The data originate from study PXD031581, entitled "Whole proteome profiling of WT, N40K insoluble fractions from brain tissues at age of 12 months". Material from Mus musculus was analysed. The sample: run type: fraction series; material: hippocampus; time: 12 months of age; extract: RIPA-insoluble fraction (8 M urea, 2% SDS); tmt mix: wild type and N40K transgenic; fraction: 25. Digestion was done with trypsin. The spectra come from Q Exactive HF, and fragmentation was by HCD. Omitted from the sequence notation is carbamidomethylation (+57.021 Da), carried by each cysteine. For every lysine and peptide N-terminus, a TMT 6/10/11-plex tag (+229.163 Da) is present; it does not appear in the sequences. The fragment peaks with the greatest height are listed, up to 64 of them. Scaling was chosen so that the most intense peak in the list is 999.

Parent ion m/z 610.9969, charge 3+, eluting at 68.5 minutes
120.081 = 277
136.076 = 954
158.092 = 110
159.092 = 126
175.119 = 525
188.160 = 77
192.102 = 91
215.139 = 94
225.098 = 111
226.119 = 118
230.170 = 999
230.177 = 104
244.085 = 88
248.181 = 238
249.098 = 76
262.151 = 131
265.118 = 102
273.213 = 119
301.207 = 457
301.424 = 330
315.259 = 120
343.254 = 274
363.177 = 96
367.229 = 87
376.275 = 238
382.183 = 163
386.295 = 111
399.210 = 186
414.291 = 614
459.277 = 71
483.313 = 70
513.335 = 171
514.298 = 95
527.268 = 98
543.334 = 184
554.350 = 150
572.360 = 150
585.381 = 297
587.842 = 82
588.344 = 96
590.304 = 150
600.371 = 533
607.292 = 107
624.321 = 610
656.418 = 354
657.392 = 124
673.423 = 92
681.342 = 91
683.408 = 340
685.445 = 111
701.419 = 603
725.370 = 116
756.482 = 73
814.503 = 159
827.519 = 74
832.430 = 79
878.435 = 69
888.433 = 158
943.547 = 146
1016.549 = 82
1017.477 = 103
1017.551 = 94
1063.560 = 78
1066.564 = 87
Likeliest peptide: ALWTLEYTPQHSR
Estimated confidence: 99%
Alternatives: n/a
Modified residues: only the fixed ones | Monoisotopic mass: 1829.9627 Da | Error: +3.4 ppm | Intensity explained: 63% | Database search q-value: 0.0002 | Measured neutral mass: 1829.969 Da | Residues the ladder does not order: none
Peak assignments: immonium Y 136.076, y1-NH3 158.092, immonium W 159.092, y1 175.119, int TL 215.139, int HS 225.098, int PQ 226.119, whole tag 230.170, y2 262.151, int YT 265.118, a1 273.213, b1 301.207, int PQH 363.177, y3-NH3 382.183, a2 386.295, y3 399.210, b2 414.291, y4 527.268, b3 600.371, y5-NH3 607.292, y5 624.321, a4 673.423, b4-H2O 683.408, b4 701.419, y6 725.370, b5 814.503, y7 888.433, b6 943.547, y8 1017.477